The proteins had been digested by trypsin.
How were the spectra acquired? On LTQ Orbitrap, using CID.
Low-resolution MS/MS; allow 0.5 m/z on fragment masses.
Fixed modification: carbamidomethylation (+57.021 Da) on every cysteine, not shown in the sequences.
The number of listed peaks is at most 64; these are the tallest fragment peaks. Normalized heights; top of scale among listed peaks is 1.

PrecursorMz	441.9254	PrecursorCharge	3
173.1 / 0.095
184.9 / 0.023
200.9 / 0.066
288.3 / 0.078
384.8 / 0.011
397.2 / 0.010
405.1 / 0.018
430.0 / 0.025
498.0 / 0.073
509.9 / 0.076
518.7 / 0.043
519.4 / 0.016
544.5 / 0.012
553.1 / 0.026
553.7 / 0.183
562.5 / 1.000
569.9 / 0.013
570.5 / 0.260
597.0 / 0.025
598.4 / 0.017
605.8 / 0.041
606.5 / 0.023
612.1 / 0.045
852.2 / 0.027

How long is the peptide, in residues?
11 residues in total.

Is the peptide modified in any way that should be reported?
The answer is no.

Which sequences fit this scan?
TVEILKQDLHK, confident, 99%

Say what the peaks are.
mz,ion
173.1,a2
498.0,y8 2+
553.7,y9-H2O 2+ or y9-NH3 2+
562.5,y9 2+
612.1,y10 2+

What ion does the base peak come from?
m/z 562.5 is identified as y9 2+, representing the last 9 residues (EILKQDLHK), charge 2+.